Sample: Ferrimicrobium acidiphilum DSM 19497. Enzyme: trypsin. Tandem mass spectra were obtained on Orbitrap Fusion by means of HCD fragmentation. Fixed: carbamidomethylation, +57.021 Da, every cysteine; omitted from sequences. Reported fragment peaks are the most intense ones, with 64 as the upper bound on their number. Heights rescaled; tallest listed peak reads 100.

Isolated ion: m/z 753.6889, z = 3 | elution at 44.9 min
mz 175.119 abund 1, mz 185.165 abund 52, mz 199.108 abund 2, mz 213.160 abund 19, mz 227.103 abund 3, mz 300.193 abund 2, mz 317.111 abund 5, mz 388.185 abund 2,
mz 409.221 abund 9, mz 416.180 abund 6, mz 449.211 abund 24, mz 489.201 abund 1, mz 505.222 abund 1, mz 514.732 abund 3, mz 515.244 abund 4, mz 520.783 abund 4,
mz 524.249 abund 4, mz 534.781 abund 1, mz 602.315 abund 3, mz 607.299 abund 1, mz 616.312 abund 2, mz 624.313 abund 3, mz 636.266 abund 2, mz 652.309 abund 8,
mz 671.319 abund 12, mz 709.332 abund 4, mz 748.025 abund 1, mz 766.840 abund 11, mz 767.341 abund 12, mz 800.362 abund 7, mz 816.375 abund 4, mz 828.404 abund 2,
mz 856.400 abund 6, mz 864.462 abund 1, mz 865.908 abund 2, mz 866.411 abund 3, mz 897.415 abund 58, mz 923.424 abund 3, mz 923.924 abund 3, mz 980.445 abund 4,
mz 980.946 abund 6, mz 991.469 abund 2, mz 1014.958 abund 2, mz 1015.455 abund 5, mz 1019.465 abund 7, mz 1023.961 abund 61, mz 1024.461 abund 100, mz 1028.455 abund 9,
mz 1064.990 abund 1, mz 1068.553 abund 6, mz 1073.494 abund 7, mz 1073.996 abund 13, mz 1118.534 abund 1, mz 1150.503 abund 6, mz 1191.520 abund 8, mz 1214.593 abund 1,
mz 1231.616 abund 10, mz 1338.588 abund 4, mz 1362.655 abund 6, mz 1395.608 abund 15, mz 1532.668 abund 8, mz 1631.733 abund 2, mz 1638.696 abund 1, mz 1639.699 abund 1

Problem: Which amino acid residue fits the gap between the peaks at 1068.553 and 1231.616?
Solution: The separation is 163.063, consistent with tyrosine (Y) at residue mass 163.063.

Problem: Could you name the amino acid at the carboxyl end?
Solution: Arginine [R].

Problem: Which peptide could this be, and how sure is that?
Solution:
1. LVSNDVVHGFYMPEFDFSR: 0.99

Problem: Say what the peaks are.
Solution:
y17²⁺ 13C: 1024.461
y17²⁺: 1023.961
y7: 897.415
a2: 185.165
y7²⁺: 449.211
b2: 213.160
y11: 1395.608
y18²⁺ 13C: 1073.996
y12²⁺ 13C: 767.341
y5: 671.319
y12²⁺: 766.840
b11: 1231.616
y3: 409.221
y8: 1028.455
y9: 1191.520
y12: 1532.668
y18²⁺: 1073.494
y6: 800.362
b12: 1362.655
y16²⁺ 13C: 980.946
internal VSND: 416.180
b10: 1068.553
internal SND: 317.111
y17-NH3²⁺: 1015.455
y10: 1338.588
y16²⁺: 980.445
y4: 524.249
y13²⁺: 816.375
y15²⁺ 13C: 923.924
y14²⁺ 13C: 866.411
internal PE: 227.103
y15²⁺: 923.424
y8²⁺: 514.732
y14²⁺: 865.908
y17-H2O²⁺: 1014.958
y13: 1631.733
internal PEFDF: 636.266
internal PE-CO: 199.108
b3: 300.193
b11²⁺: 616.312
b11-NH3: 1214.593
internal PEFD: 489.201
b8: 864.462
b10²⁺: 534.781
internal HGFY: 505.222
precursor-NH3³⁺: 748.025
y18-NH3²⁺: 1064.990
y1: 175.119